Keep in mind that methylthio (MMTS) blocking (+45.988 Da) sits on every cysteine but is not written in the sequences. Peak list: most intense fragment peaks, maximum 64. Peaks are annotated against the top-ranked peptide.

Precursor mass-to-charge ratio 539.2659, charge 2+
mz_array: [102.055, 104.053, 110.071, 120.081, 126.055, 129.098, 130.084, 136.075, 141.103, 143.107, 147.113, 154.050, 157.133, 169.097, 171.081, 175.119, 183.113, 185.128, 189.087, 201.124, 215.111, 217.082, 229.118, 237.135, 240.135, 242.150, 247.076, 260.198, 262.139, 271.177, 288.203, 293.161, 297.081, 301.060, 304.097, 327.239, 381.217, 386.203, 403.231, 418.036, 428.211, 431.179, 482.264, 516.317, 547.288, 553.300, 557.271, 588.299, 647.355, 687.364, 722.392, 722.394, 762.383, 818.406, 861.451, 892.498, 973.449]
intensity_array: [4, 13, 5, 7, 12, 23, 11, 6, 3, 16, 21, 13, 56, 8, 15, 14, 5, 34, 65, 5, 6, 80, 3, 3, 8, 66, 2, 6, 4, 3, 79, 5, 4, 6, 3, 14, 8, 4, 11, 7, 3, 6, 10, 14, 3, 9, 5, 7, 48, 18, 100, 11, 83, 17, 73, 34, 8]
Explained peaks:
ion	m/z
imm(E)	102.06
imm(M)	104.05
y1	175.12
a2	189.09
internal EV-CO	201.12
b2	217.08
internal EV	229.12
internal DM	247.08
y2-NH3	271.18
y2	288.20
y3-NH3	386.20
y3	403.23
b4	431.18
y4	516.32
y5	647.36
y6	762.38
y7	861.45
Peptide candidates:
1) SEVDMLDIR, 0.99
Modified residues: none
Formula: C44H76N12O17S
Share of listed intensity explained: 46%
Bonds covered: 7 of 8
Observed mass: 1076.517 Da

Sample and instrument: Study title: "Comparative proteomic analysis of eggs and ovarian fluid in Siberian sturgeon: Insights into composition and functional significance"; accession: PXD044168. This one is from Acipenser baerii. Digested with trypsin. The measurements were made on Orbitrap Exploris 480.